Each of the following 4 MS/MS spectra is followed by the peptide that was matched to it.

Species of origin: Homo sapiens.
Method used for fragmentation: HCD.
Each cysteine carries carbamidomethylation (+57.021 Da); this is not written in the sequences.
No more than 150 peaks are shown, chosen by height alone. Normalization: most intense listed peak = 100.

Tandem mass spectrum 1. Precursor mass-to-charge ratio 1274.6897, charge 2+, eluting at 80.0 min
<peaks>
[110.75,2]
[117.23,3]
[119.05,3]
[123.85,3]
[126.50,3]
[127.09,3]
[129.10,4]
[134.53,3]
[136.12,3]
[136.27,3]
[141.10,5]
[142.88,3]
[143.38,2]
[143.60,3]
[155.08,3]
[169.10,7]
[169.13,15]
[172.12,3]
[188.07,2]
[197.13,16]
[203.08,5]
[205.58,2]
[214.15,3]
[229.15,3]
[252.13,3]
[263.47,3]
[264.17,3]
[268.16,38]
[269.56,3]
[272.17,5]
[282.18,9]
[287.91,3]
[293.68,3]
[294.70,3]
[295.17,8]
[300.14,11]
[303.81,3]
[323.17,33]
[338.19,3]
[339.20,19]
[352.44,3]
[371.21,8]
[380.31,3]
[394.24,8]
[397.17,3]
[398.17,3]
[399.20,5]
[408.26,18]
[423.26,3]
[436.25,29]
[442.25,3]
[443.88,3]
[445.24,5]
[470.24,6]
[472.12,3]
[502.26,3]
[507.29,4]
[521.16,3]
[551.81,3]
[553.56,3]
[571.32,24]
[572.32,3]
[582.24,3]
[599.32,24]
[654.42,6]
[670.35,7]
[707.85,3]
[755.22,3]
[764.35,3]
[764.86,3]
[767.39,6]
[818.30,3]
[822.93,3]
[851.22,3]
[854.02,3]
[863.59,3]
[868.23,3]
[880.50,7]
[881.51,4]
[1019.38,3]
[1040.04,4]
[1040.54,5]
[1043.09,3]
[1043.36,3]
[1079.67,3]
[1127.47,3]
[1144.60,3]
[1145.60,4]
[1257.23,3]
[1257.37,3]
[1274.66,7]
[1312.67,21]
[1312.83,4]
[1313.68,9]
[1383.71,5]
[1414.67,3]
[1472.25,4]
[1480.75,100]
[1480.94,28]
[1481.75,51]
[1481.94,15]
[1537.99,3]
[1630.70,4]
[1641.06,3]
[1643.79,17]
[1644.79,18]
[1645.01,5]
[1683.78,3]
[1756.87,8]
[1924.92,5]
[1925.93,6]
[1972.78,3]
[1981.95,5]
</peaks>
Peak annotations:
- b(2), 203.08
- y(2), 272.17
- b(3), 300.14
- a(4), 371.21
- b(4), 399.20
- a(5), 442.25
- b(5), 470.24
- y(6), 654.42
- y(8), 880.50
- y(8) iso1, 881.51
Peptide matches:
1. AMPVAPGPALYPAPAYTPELGLVPR - 90%
Modifications: none
Formula: C120H186N28O31S
Calculated mass: 2547.3560 Da
Mass error: +3.5 ppm
Intensity explained: 7%
Backbone bonds with an ion: 7 of 24
Residues whose order the peaks leave open: A1-M2, P6-T17, P18-E19, L20-V23, P24-R25

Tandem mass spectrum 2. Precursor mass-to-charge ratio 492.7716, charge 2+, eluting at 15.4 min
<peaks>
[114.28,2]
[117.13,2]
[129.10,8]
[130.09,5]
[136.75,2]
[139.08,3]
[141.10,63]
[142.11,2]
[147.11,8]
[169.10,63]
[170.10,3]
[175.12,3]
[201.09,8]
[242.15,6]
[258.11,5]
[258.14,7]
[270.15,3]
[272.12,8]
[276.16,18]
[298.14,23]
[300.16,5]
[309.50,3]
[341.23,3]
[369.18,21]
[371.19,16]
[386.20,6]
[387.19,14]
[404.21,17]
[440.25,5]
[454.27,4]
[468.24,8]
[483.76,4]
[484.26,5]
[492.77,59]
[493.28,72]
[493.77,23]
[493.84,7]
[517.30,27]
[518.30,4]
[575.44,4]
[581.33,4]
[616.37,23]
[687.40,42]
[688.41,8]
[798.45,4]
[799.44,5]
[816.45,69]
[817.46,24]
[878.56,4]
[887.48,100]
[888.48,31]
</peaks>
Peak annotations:
- y(1)-H2O, 129.10
- y(1)-NH3, 130.09
- a(2), 141.10
- a(2) iso1, 142.11
- y(1), 147.11
- b(2), 169.10
- b(2) iso1, 170.10
- int(AE), 201.09
- int(LQ), 242.15
- int(QE), 258.11
- y(2)-H2O, 258.14
- a(3), 270.15
- int(AEA), 272.12
- y(2), 276.16
- b(3), 298.14
- int(EAV), 300.16
- b(4), 369.18
- y(3)-H2O, 386.20
- y(3)-NH3, 387.19
- y(3), 404.21
- a(5), 440.25
- b(5), 468.24
- precursor-H2O(2+), 483.76
- precursor-NH3(2+), 484.26
- precursor(2+), 492.77
- precursor(2+) iso1, 493.28
- precursor(2+) iso2, 493.77
- y(4), 517.30
- y(4) iso1, 518.30
- b(6), 581.33
- y(5), 616.37
- y(6), 687.40
- y(6) iso1, 688.41
- y(7), 816.45
- y(7) iso1, 817.46
- y(8), 887.48
- y(8) iso1, 888.48
Peptide matches:
1. PAEAVLQEK - 99%
Modifications: none
Formula: C43H73N11O15
Calculated mass: 983.5288 Da
Mass error: -0.1 ppm
Intensity explained: 93%
Backbone bonds with an ion: 8 of 8
Residues whose order the peaks leave open: none

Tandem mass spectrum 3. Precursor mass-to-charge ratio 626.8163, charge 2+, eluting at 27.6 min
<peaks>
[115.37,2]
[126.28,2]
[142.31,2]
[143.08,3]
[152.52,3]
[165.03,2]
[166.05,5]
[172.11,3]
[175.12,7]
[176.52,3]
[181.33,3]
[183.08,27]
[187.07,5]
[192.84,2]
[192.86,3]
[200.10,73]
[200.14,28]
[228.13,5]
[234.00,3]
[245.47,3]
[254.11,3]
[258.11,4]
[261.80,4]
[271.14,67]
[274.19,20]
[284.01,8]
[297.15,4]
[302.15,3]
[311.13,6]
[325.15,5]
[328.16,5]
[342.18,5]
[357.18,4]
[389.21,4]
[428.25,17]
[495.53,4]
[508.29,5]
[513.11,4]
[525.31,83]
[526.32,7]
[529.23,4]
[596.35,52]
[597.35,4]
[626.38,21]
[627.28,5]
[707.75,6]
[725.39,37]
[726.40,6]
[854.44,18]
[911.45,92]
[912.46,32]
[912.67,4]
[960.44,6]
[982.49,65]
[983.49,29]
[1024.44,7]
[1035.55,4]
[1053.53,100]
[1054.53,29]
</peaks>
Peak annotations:
- int(AA), 143.08
- a(2), 172.11
- y(1), 175.12
- b(2)-NH3, 183.08
- int(GE), 187.07
- b(2), 200.10
- b(3)-NH3, 254.11
- int(AGE), 258.11
- b(3), 271.14
- y(2), 274.19
- b(4)-NH3, 325.15
- b(4), 342.18
- y(5)-NH3, 508.29
- y(5), 525.31
- y(5) iso1, 526.32
- y(6), 596.35
- y(6) iso1, 597.35
- y(7), 725.39
- y(7) iso1, 726.40
- y(8), 854.44
- y(9), 911.45
- y(9) iso1, 912.46
- y(10), 982.49
- y(10) iso1, 983.49
- y(11), 1053.53
- y(11) iso1, 1054.53
Peptide matches:
1. AQAAGEEAPPGVR - 99%
Modifications: none
Formula: C52H85N17O19
Calculated mass: 1251.6208 Da
Mass error: -2.2 ppm
Intensity explained: 81%
Backbone bonds with an ion: 9 of 12
Residues whose order the peaks leave open: A1-Q2, P9-G11

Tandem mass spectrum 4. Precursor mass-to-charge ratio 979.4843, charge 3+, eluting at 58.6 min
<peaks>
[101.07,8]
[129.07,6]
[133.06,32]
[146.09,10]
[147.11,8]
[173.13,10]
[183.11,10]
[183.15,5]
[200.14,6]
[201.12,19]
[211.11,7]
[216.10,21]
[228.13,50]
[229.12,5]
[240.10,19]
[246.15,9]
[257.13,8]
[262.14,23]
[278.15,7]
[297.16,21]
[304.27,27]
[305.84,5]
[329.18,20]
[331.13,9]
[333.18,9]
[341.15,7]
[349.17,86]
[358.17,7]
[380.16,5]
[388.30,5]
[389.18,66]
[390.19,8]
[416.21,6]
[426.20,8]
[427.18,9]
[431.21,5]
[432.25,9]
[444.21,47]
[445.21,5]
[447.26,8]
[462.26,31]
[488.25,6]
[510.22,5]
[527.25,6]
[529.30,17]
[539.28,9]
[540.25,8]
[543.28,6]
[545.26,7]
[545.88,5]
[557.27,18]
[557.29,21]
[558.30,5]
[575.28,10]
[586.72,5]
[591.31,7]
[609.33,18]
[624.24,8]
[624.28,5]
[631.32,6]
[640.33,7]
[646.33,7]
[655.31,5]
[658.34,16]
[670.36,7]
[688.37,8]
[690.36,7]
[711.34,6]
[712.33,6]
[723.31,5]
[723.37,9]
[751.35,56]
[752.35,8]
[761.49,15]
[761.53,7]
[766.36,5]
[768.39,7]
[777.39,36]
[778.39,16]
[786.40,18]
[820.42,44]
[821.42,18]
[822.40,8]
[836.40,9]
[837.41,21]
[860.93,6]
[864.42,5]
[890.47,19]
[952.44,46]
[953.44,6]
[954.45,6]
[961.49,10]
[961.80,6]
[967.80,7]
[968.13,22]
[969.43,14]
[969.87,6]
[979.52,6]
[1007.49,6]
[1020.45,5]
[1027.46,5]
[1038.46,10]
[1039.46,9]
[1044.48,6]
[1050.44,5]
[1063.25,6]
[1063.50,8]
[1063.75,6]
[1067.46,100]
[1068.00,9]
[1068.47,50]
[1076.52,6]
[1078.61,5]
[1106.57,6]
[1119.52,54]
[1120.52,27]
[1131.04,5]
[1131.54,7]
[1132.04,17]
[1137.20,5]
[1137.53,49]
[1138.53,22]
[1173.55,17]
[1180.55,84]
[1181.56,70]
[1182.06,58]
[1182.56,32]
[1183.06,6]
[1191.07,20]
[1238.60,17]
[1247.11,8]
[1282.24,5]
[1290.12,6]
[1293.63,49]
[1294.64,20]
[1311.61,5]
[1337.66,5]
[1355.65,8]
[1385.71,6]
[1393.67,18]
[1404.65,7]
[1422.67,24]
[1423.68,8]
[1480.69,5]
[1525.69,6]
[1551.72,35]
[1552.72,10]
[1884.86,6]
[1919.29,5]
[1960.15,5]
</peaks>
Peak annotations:
- y(1), 147.11
- y(2), 262.14
- int(INT), 329.18
- int(NTD), 331.13
- y(3), 349.17
- int(TDIT), 431.21
- int(INTD), 444.21
- int(INTD) iso1, 445.21
- y(4), 462.26
- y(5)-H2O, 591.31
- y(5), 609.33
- y(6), 723.37
- y(7), 837.41
- y(8), 952.44
- y(8) iso1, 953.44
- y(8) iso2, 954.45
- y(9)-NH3, 1050.44
- y(9), 1067.46
- y(9) iso1, 1068.47
- y(10), 1180.55
- y(10) iso1, 1181.56
- y(10) iso2, 1182.56
- y(11), 1293.63
- y(11) iso1, 1294.64
- y(12)-H2O, 1404.65
- y(12), 1422.67
- y(12) iso1, 1423.68
- y(13), 1551.72
- y(13) iso1, 1552.72
Peptide matches:
1. DDLKINTDITGAKEELLDDNNFISDK - 99%
Modifications: none
Formula: C125H202N32O49
Calculated mass: 2935.4298 Da
Mass error: +0.4 ppm
Intensity explained: 36%
Backbone bonds with an ion: 13 of 25
Residues whose order the peaks leave open: D1-K13